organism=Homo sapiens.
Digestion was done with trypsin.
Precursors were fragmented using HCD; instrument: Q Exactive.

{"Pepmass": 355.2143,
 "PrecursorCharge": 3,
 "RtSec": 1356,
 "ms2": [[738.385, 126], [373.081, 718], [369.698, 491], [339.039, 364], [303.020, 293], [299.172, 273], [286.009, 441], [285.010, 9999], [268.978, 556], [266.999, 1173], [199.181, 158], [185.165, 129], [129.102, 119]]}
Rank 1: IIVPH[+57.0215]NVSK [35%]
Neutral mass: 1062.621 Da
Peak assignments:
y6	738.385
y6++	369.698
y1-H2O	129.102
a2	199.181